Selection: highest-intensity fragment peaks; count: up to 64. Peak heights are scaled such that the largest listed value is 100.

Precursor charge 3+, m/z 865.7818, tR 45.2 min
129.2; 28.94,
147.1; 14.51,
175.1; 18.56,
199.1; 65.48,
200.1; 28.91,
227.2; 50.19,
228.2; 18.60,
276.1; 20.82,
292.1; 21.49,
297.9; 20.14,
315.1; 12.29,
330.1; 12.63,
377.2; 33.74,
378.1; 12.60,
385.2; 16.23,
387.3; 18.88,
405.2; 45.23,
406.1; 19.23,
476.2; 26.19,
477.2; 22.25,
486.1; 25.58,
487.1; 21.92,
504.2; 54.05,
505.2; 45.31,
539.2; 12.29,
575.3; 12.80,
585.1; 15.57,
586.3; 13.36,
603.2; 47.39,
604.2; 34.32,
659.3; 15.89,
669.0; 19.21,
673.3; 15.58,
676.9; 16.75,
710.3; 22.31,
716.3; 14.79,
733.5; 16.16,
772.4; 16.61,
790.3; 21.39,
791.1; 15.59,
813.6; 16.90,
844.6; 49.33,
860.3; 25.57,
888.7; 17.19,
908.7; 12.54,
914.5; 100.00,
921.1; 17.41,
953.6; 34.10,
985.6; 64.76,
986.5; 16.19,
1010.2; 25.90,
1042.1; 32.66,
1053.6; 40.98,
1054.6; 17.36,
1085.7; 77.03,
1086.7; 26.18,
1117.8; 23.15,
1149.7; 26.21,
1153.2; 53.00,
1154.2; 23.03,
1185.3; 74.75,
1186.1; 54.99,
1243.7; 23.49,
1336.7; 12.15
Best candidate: ILAQSIEVYQRKEEVVGAEM(ox)MR
Est. probability: 55%
Alternative assignments: ILAQSIEVYQRKEEVVGAEMM(ox)R (prob. 40%)
The site of the modification is ambiguous.
Labelled peaks (best match):
129.2; 28.94 "?",
147.1; 14.51 "?",
175.1; 18.56 "y_1",
199.1; 65.48 "a_2",
200.1; 28.91 "?",
227.2; 50.19 "b_2",
228.2; 18.60 "?",
276.1; 20.82 "?",
292.1; 21.49 "?",
297.9; 20.14 "?",
315.1; 12.29 "?",
330.1; 12.63 "?",
377.2; 33.74 "?",
378.1; 12.60 "?",
385.2; 16.23 "?",
387.3; 18.88 "?",
405.2; 45.23 "y_7^2",
406.1; 19.23 "?",
476.2; 26.19 "?",
477.2; 22.25 "?",
486.1; 25.58 "?",
487.1; 21.92 "?",
504.2; 54.05 "?",
505.2; 45.31 "?",
539.2; 12.29 "?",
575.3; 12.80 "?",
585.1; 15.57 "?",
586.3; 13.36 "?",
603.2; 47.39 "?",
604.2; 34.32 "?",
659.3; 15.89 "?",
669.0; 19.21 "?",
673.3; 15.58 "?",
676.9; 16.75 "?",
710.3; 22.31 "y_6",
716.3; 14.79 "?",
733.5; 16.16 "?",
772.4; 16.61 "?",
790.3; 21.39 "?",
791.1; 15.59 "?",
813.6; 16.90 "?",
844.6; 49.33 "b_14^2",
860.3; 25.57 "?",
888.7; 17.19 "?",
908.7; 12.54 "?",
914.5; 100.00 "?",
921.1; 17.41 "y_15^2",
953.6; 34.10 "?",
985.6; 64.76 "y_16^2",
986.5; 16.19 "?",
1010.2; 25.90 "?",
1042.1; 32.66 "y_17^2",
1053.6; 40.98 "?",
1054.6; 17.36 "?",
1085.7; 77.03 "y_18^2",
1086.7; 26.18 "?",
1117.8; 23.15 "?",
1149.7; 26.21 "y_19^2",
1153.2; 53.00 "?",
1154.2; 23.03 "?",
1185.3; 74.75 "y_20^2",
1186.1; 54.99 "?",
1243.7; 23.49 "?",
1336.7; 12.15 "?"

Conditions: The digesting enzyme was trypsin. MS instrument: Orbitrap Fusion | fragmentation: HCD. Fragment masses are of low resolution, good to about 0.5 m/z.